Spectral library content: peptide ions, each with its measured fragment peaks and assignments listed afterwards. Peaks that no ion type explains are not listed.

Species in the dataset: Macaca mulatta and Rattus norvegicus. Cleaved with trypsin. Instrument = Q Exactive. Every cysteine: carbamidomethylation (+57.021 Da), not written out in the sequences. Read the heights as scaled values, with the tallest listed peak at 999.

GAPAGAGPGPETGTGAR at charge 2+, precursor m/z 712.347
101.071 183 a2
141.102 222 internal AP-CO
155.081 216 internal GP
169.096 220 internal AP
175.119 366 y1
226.117 784 b3
269.159 375 a4
297.154 487 b4
326.180 180 a5
354.176 292 b5
471.732 108 y10++
648.318 558 y15++
788.385 306 y8
845.399 205 y9
942.460 943 y10
999.482 999 y11
1070.508 254 y12
1127.542 443 y13
1198.564 189 y14
Estimated confidence: confident, 99%

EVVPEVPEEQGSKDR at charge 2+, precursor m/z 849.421
175.119 118 y1
199.107 83 internal PE-CO
201.123 265 a2
211.107 96 b2-H2O
227.102 559 internal PE
229.117 429 b2
326.170 454 internal VPE
328.186 35 b3
425.236 25 b4
523.247 80 y9++
554.287 44 b5
572.782 85 y10++
685.828 253 y12++
690.344 45 y6
819.395 42 y7
1045.487 999 y9
1144.562 146 y10
1273.592 25 y11
1370.650 573 y12
Estimated confidence: confident, 99%

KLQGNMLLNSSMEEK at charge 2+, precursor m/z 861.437
129.102 999 y1-H2O
130.086 253 y1-NH3
147.113 311 y1
258.145 273 y2-H2O
276.155 236 y2
352.232 76 b3-H2O
370.245 203 b3
623.269 71 y5
710.307 236 y6
824.339 371 y7
852.923 76 prec-NH3++
898.518 87 b8
937.433 337 y8
1050.511 289 y9
1181.552 103 y10
1352.609 350 y12
1576.738 80 y14-NH3
1593.771 83 y14
Estimated confidence: fairly confident, 90%

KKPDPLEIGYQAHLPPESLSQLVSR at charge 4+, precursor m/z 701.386
195.111 137 internal PP
216.096 201 internal SQ
226.153 129 internal KP
262.149 142 y2
324.152 123 internal PPE
361.216 509 y3
411.183 190 internal PPES
469.276 187 b4
474.301 672 y4
585.331 123 y5-NH3
602.358 452 y5
606.827 99 y11++
672.358 105 y6-NH3
689.391 999 y6
739.388 112 b13++
795.929 263 b14++
802.471 106 y7
808.457 167 b7
844.451 166 b15++
889.513 183 y8
957.499 109 b17++
992.015 171 b18-H2O++
1001.524 142 y9-NH3
1212.649 371 y11
1590.856 279 b14
Estimated confidence: confident, 99%